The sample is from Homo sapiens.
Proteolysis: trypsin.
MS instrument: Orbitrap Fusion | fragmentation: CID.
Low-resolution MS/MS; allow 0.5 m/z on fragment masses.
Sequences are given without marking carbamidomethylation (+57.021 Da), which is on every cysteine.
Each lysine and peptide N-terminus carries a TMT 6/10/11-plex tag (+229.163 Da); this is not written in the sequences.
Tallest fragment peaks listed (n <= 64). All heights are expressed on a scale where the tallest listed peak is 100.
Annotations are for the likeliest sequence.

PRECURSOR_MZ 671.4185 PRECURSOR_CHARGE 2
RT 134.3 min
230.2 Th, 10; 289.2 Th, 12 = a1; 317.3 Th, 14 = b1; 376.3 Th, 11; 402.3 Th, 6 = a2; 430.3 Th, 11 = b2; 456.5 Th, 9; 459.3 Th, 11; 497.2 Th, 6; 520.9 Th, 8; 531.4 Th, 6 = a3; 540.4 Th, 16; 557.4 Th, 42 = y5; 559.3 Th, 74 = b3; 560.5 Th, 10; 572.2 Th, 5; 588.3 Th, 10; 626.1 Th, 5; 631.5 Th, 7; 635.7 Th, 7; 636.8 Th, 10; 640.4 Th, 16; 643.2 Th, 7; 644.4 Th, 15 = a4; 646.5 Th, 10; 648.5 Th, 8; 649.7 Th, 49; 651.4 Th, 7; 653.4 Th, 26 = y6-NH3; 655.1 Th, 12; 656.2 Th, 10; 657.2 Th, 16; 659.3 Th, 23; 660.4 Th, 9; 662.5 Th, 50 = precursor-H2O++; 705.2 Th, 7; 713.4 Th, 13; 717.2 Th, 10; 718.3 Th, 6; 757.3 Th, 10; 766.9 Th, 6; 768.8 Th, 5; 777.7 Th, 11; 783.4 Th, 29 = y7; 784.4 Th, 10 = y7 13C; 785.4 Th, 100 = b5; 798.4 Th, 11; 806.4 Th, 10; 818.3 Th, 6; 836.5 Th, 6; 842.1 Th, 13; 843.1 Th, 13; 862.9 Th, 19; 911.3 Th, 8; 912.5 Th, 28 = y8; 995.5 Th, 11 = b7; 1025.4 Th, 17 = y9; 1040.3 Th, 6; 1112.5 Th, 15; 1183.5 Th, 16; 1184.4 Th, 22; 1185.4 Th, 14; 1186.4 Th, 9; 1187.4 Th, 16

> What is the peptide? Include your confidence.
1) SLELIPLTAR | 98%

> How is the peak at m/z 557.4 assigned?
m/z 557.4 = y5; the last 5 residues (PLTAR), charge 1+.

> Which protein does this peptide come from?
Ral GTPase-activating protein subunit alpha-2 (RALGAPA2, Q2PPJ7), residues 1367 to 1376.